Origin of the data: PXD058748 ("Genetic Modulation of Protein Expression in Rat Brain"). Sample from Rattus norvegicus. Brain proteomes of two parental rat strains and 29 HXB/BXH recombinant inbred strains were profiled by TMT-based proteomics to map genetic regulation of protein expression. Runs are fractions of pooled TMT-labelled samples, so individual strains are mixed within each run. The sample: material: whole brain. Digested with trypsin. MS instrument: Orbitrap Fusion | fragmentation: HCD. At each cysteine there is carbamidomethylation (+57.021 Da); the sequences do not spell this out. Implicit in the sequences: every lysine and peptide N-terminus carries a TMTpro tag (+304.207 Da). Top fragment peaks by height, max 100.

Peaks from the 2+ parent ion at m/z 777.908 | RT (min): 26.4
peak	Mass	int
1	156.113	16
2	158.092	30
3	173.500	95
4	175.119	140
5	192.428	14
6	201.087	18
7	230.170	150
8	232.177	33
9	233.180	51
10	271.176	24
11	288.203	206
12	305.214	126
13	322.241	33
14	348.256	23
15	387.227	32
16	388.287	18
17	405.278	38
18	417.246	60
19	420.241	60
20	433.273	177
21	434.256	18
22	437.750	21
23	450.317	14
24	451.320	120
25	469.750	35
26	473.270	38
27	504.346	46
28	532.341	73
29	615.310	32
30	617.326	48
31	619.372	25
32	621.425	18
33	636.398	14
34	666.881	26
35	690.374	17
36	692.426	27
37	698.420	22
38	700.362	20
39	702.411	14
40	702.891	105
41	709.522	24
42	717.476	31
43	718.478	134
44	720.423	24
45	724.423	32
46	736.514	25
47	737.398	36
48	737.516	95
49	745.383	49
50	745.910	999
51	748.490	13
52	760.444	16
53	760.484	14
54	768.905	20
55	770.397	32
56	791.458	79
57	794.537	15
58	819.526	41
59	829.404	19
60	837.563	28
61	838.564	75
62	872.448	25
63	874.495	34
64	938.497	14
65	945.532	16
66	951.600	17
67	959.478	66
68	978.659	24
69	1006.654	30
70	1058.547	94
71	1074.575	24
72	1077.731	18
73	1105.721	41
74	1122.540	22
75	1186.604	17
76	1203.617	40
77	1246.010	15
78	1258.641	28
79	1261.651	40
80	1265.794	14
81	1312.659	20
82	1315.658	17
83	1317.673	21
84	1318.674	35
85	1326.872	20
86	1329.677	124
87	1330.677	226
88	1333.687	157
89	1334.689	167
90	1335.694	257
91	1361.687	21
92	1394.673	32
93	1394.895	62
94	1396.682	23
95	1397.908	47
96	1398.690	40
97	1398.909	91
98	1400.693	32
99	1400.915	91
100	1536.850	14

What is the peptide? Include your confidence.
QVSTAM(ox)AEEIR (confident, 99%)

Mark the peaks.
  158.092 y1-NH3
  175.119 y1
  271.176 y2-NH3
  288.203 y2
  305.214 cleaved tag
  405.278 a1
  417.246 y3
  433.273 b1
  504.346 a2
  532.341 b2
  617.326 y5
  619.372 b3
  692.426 a4
  700.362 y6-CH4SO
  702.411 b4-H2O
  720.423 b4
  745.910 precursor-CH4SO++
  768.905 precursor-H2O++
  791.458 b5
  872.448 y8-CH4SO
  874.495 b6-CH4SO
  938.497 b6
  945.532 b7-CH4SO
  959.478 y9-CH4SO
  1058.547 y10-CH4SO
  1074.575 b8-CH4SO
  1122.540 y10
  1203.617 b9-CH4SO

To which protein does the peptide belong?
Mitofusin-2 (Mfn2, Q8R500), residues 429 to 439.